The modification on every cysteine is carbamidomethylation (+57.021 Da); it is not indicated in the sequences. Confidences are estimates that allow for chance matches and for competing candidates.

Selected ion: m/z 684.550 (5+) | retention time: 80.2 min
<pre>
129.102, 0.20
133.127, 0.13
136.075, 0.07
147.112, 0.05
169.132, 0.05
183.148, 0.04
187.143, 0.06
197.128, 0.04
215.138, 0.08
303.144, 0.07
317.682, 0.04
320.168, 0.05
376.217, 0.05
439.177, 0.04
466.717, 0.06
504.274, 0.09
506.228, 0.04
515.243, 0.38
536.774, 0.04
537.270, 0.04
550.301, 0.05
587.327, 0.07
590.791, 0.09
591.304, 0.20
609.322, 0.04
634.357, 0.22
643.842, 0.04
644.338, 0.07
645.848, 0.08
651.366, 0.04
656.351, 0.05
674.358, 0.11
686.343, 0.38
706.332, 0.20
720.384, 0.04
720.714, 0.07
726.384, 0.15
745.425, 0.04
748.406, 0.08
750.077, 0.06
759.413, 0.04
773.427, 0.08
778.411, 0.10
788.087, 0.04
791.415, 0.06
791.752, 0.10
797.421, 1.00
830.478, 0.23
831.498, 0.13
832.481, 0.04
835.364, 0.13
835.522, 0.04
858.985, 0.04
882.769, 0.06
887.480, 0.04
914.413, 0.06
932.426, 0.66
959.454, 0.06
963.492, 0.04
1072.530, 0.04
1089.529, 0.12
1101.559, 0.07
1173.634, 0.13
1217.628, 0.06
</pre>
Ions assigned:
129.102,y1-H2O
136.075,Imm-Y
147.112,y1
187.143,int LT-CO
197.128,int LT-H2O
215.138,int LT
303.144,b2-NH3
320.168,b2
376.217,y4
439.177,int PPED
466.717,y10(2+)
504.274,y6
515.243,y11(2+)
587.327,b5
591.304,y7
609.322,b11(2+)
656.351,b6-H2O
674.358,b6
706.332,y8
726.384,b20(3+)
759.413,b21(3+)
773.427,b7
778.411,b22(3+)
797.421,b23(3+)
882.769,y27(3+)
914.413,y10-H2O
932.426,y10
1089.529,b10
1101.559,y23(2+)
1217.628,b11
Interpretation: YRPLGSVNSDKPLTNPRPPSVGGPPEDSGASAAK - high, 99%
Modifications: none
Formula: C147H236N44O50
Calculated monoisotopic mass: 3417.7277 Da
Taxon: Homo sapiens
Observed mass: 3417.714 Da

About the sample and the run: Biological source: Homo sapiens. The spectra were recorded with HCD fragmentation.